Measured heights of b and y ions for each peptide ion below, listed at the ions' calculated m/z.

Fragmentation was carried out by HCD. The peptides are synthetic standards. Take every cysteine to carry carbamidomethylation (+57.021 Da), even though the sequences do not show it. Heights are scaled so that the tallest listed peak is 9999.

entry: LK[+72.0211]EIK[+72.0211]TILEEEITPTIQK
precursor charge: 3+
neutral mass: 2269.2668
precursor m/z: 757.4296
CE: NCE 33
	147.1128; 1387 "y1"
	275.1714; 1825 "y2"
	314.2074; 2243 "b2"
	378.7287; 635 "b5²⁺"
	388.2554; 1413 "y3"
	429.2526; 2132 "b6²⁺"
	443.2500; 3491 "b3"
	485.7946; 602 "b7²⁺"
	489.3031; 685 "y4"
	542.3366; 630 "b8²⁺"
	556.3341; 2201 "b4"
	586.3559; 9999 "y5"
	606.8579; 423 "b9²⁺"
	687.4036; 6699 "y6"
	756.4502; 1765 "b5"
	800.4876; 3427 "y7"
	857.4979; 3349 "b6"
	929.5302; 2661 "y8"
	970.5819; 2137 "b7"
	1058.5729; 2651 "y9"
	1083.6660; 410 "b8"
	1187.6154; 2246 "y10"
	1300.6995; 2180 "y11"

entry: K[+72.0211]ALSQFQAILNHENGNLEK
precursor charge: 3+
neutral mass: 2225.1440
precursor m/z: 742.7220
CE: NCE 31
	147.1128; 4016 "y1"
	272.1605; 9999 "b2"
	276.1554; 2412 "y2"
	374.2054; 721 "b6²⁺"
	385.2445; 6596 "b3"
	438.2347; 1066 "b7²⁺"
	470.7278; 826 "y8²⁺"
	560.3038; 1393 "y5"
	600.3351; 1203 "b5"
	674.3468; 1023 "y6"
	676.3519; 2146 "y12²⁺"
	740.3812; 943 "y13²⁺"
	747.4036; 107 "b6"
	803.3893; 470 "y7"
	813.9153; 2369 "y14²⁺"
	875.4622; 166 "b7"
	919.4632; 287 "b16²⁺"
	921.4607; 3923 "y16²⁺"
	940.4483; 1822 "y8"
	946.4993; 397 "b8"
	978.0027; 2666 "y17²⁺"
	1013.5212; 1363 "y18²⁺"
	1054.4912; 3093 "y9"
	1059.5834; 220 "b9"
	1167.5753; 3379 "y10"
	1172.6674; 118 "b10"
	1280.6593; 1019 "y11"
	1286.7103; 210 "b11"
	1351.6964; 861 "y12"
	1479.7550; 413 "y13"
	1626.8235; 814 "y14"

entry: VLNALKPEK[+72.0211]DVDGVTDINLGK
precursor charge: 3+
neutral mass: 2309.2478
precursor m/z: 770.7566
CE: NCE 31
	147.1128; 3342 "y1"
	204.1343; 3010 "y2"
	213.1598; 9999 "b2"
	216.1343; 2485 "y4²⁺"
	317.2183; 2925 "y3"
	327.2027; 4860 "b3"
	398.2398; 4260 "b4"
	431.2613; 3957 "y4"
	433.2607; 4379 "b8²⁺"
	511.3239; 4394 "b5"
	544.3453; 3154 "y5"
	590.8323; 453 "b10²⁺"
	623.3197; 214 "y12²⁺"
	640.3665; 1244 "b11²⁺"
	659.3723; 3715 "y6"
	736.4716; 295 "b7"
	760.4199; 9198 "y7"
	836.4254; 3132 "y15²⁺"
	859.4883; 1974 "y8"
	865.5142; 180 "b8"
	900.4729; 1518 "y16²⁺"
	916.5098; 7441 "y9"
	957.0150; 522 "y17²⁺"
	992.5335; 209 "y18²⁺"
	997.5257; 768 "b18²⁺"
	1031.5367; 8149 "y10"
	1065.6302; 2693 "b9"
	1082.5785; 2800 "b20²⁺"
	1130.6052; 1398 "y11"
	1180.6572; 4340 "b10"
	1245.6321; 1188 "y12"
	1279.7256; 886 "b11"
	1445.7482; 1383 "y13"
	1671.8436; 1262 "y15"
	1799.9385; 997 "y16"

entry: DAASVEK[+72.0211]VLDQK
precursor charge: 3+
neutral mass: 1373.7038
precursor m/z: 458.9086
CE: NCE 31
	138.0893; 494 "y2²⁺"
	147.1128; 9662 "y1"
	187.0713; 6991 "b2"
	258.1085; 1706 "b3"
	275.1714; 3354 "y2"
	345.1405; 4023 "b4"
	390.1983; 6562 "y3"
	401.7371; 2763 "y6²⁺"
	466.2584; 1503 "y7²⁺"
	503.2824; 9999 "y4"
	594.8271; 1406 "y10²⁺"
	602.3508; 4167 "y5"
	630.3457; 353 "y11²⁺"
	773.3676; 406 "b7"
	802.4669; 1842 "y6"
	931.5095; 893 "y7"

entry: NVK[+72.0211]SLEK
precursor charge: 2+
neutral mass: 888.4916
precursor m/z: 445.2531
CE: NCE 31
	147.1128; 1954 "y1"
	214.1186; 1795 "b2"
	276.1554; 1056 "y2"
	338.6974; 355 "y5²⁺"
	388.2316; 1219 "y6²⁺"
	389.2395; 946 "y3"
	414.2347; 666 "b3"
	476.2715; 3066 "y4"
	501.2667; 127 "b4"
	614.3508; 21 "b5"
	676.3876; 9999 "y5"
	743.3934; 37 "b6"
	775.4560; 717 "y6"